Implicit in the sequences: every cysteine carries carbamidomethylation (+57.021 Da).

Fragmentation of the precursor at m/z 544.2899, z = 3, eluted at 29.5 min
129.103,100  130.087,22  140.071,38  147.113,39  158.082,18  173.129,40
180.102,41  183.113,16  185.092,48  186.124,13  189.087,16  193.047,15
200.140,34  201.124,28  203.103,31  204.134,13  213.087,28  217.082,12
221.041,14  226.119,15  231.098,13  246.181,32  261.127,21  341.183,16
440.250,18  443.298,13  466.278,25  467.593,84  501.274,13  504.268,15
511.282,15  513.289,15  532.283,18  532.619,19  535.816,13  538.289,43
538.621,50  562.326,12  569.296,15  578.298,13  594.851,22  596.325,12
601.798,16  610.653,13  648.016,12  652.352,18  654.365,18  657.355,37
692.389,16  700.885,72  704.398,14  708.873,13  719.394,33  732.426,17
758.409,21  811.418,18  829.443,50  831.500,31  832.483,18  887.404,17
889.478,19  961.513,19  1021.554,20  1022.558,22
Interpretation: ETPDKVELSKEEVK
Assignment confidence: 0.99
Formula: C70H119N17O27 | Precursor error: +1.1 ppm | Share of listed intensity explained: 44% | Bonds covered: 10 of 13 | Species: Homo sapiens | Neutral mass: 1629.848 Da
Identified fragments:
129.103,100[y1-H2O+]  130.087,22[y1-NH3+]  140.071,38[unknown]  147.113,39[y1+]  158.082,18[unknown]  173.129,40[unknown]
180.102,41[unknown]  183.113,16[unknown]  185.092,48[unknown]  186.124,13[unknown]  189.087,16[unknown]  193.047,15[unknown]
200.140,34[unknown]  201.124,28[unknown]  203.103,31[a2+]  204.134,13[unknown]  213.087,28[b2-H2O+]  217.082,12[unknown]
221.041,14[unknown]  226.119,15[unknown]  231.098,13[b2+]  246.181,32[y2+]  261.127,21[unknown]  341.183,16[PDK internal]
440.250,18[PDKV internal]  443.298,13[unknown]  466.278,25[unknown]  467.593,84[y12+++]  501.274,13[y13+++]  504.268,15[y4+]
511.282,15[unknown]  513.289,15[unknown]  532.283,18[unknown]  532.619,19[unknown]  535.816,13[unknown]  538.289,43[prec-H2O+++]
538.621,50[prec-NH3+++]  562.326,12[unknown]  569.296,15[PDKVE internal]  578.298,13[unknown]  594.851,22[y10++]  596.325,12[unknown]
601.798,16[unknown]  610.653,13[unknown]  648.016,12[unknown]  652.352,18[y11++]  654.365,18[unknown]  657.355,37[unknown]
692.389,16[unknown]  700.885,72[y12++]  704.398,14[unknown]  708.873,13[unknown]  719.394,33[y6+]  732.426,17[unknown]
758.409,21[unknown]  811.418,18[unknown]  829.443,50[unknown]  831.500,31[unknown]  832.483,18[y7+]  887.404,17[unknown]
889.478,19[unknown]  961.513,19[y8+]  1021.554,20[unknown]  1022.558,22[unknown]

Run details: This sample is of Homo sapiens origin. Sample details: method: label-free. Proteolysis: trypsin. The fragmentation method was HCD.